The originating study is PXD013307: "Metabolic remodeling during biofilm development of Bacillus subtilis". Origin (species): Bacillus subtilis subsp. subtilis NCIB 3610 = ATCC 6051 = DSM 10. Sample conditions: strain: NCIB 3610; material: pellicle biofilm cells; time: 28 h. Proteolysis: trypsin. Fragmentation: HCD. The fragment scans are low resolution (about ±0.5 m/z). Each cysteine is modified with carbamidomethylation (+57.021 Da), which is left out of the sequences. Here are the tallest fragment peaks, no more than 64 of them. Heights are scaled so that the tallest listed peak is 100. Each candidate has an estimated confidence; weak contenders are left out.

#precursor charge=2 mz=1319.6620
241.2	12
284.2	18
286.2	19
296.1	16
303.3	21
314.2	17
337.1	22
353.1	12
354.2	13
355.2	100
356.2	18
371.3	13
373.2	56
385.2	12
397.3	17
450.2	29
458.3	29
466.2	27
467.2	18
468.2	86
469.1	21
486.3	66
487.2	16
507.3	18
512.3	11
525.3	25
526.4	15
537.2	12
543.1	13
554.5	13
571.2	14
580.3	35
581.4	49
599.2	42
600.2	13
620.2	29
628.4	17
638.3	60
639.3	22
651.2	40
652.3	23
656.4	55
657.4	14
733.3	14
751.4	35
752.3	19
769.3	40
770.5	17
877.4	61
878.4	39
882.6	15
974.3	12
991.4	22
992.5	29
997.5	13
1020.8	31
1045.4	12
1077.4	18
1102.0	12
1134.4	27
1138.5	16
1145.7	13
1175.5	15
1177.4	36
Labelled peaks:
mz,ion
286.2,b3
303.3,y2
355.2,b4-H2O
356.2,b4-H2O+i
373.2,b4
458.3,a5
466.2,y3
468.2,b5-H2O
469.1,b5-H2O+i
486.3,b5
487.2,b5+i
580.3,y4
581.4,b6-H2O
599.2,b6
600.2,b6+i
628.4,a7
638.3,b7-H2O
639.3,b7-H2O+i
651.2,y5
656.4,b7
657.4,b7+i
751.4,b8-H2O
752.3,b8-H2O+i
877.4,y7
878.4,y7+i
882.6,b9
991.4,y8
997.5,b10
1020.8,y18²⁺
1138.5,y9
1177.4,y21²⁺
Sequence: TAISLLGLLDSEADTM(+15.99)NPEANYRK (99%)
Modified residues: oxidation on M16
Formula: C112H184N30O41S
Taxon: Bacillus subtilis
Neutral mass: 2637.309 Da